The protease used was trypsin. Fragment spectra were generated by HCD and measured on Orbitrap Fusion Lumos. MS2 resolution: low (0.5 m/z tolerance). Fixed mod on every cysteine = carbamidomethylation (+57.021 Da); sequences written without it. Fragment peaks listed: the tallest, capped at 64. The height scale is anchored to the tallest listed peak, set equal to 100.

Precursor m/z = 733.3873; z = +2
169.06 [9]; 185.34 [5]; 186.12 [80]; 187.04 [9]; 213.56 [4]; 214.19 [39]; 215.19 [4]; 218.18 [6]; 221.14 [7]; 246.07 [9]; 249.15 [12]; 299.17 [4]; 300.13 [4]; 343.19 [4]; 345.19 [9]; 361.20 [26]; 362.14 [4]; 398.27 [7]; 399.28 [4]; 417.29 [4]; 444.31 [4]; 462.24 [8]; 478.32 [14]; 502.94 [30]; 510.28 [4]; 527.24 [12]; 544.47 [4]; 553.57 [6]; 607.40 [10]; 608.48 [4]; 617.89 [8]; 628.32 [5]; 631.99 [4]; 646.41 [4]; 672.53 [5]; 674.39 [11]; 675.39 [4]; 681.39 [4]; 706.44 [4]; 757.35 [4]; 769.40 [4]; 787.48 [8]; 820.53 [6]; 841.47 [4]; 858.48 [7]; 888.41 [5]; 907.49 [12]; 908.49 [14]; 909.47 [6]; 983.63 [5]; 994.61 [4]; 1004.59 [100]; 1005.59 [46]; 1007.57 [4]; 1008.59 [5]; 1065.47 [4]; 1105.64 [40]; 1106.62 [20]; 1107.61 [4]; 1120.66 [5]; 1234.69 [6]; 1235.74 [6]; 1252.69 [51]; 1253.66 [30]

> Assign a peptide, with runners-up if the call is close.
NVFTPSNVEFLAK - 0.99

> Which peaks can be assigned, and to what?
1004.59 -> y(9); 186.12 -> a(2); 1252.69 -> y(11); 1005.59 -> y(9) isotope; 1105.64 -> y(10); 214.19 -> b(2); 1253.66 -> y(11) isotope; 502.94 -> y(9)^2; 361.20 -> b(3); 1106.62 -> y(10) isotope; 478.32 -> y(4); 907.49 -> y(8); 607.40 -> y(5); 345.19 -> y(6)-H2O^2 or y(6)-NH3^2; 617.89 -> y(11)-H2O^2; 462.24 -> b(4); 1234.69 -> y(11)-H2O; 820.53 -> y(7); 218.18 -> y(2); 628.32 -> b(6)-H2O; 608.48 -> y(5) isotope; 362.14 -> b(3) isotope; 343.19 -> b(3)-H2O; 646.41 -> b(6); 841.47 -> b(8)-H2O; 706.44 -> y(6); 444.31 -> b(4)-H2O

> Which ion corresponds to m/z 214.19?
Peak at m/z 214.19, assigned b(2): the first 2 residues (NV), charge 1+.

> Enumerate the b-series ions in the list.
b2, b3, b4 and b6.

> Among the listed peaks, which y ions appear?
y2, y4, y5, y6, y7, y8, y9, y10 and y11.